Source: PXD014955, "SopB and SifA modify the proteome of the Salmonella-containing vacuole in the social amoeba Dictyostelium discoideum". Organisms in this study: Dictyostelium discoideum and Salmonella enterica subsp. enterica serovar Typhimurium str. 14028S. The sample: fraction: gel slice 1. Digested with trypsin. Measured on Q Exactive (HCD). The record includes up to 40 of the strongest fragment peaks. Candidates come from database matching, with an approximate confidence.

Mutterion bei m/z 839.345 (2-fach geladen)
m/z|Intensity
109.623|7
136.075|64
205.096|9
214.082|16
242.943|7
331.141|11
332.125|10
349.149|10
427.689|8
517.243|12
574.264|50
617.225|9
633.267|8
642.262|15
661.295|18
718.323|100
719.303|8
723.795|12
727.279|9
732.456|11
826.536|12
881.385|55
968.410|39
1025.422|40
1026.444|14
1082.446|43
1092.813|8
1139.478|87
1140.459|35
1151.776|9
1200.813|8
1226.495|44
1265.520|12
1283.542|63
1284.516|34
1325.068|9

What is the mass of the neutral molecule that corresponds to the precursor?
The m/z less the proton mass (1.00728), all multiplied by 2, is 1676.675 Da.

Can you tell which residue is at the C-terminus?
That is arginine (R).

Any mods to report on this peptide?
No, none to report.

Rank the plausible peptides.
GSSYGSGGGSYGSGGGGGGGR
Probability correct: 0.99
Other contenders: none found

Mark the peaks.
517.243 y7+, 574.264 y8+, 661.295 y9+, 718.323 y10+, 881.385 y11+, 968.410 y12+, 1025.422 y13+, 1082.446 y14+, 1139.478 y15+, 1226.495 y16+, 1283.542 y17+, 642.262 y17++, 723.795 y18++, 1265.520 y17-H2O+, 633.267 y17-H2O++, 214.082 b3-H2O+, 136.075 immonium Y

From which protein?
Keratin, type II cytoskeletal 1 (KRT1, P04264, Homo sapiens), residues 529 to 549.

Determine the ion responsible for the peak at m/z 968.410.
m/z: 968.410 | Ion: y12+ | Description: the last 12 residues (SYGSGGGGGGGR), charge 1+